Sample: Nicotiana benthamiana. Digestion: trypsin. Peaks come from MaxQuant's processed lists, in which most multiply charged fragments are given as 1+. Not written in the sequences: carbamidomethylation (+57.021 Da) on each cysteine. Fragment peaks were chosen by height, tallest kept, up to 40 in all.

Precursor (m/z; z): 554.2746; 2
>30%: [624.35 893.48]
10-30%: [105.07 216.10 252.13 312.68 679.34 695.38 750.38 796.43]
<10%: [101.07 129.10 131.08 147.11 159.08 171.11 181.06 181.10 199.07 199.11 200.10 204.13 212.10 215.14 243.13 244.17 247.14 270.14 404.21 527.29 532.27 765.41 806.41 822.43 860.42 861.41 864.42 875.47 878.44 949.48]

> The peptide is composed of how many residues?
The peptide has 11 residues.

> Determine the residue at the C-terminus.
Lysine, i.e. K.

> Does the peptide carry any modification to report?
The answer is no.

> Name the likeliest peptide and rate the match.
ASAQAFQAEGK (0.99)

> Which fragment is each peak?
147.11 [y1]; 204.13 [y2]; 404.21 [y4]; 532.27 [y5]; 679.34 [y6]; 750.38 [y7]; 878.44 [y8]; 949.48 [y9]; 159.08 [b2]; 129.10 [y1-H2O]; 860.42 [y8-H2O]; 861.41 [y8-NH3]; 212.10 [b3-H2O]; 131.08 [a2]; 101.07 [imm Q]

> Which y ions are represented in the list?
y1, y2, y4, y5, y6, y7, y8 and y9.

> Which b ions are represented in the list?
b2.

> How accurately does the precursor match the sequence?
-0.9 ppm, based on a calculated m/z of 554.2751.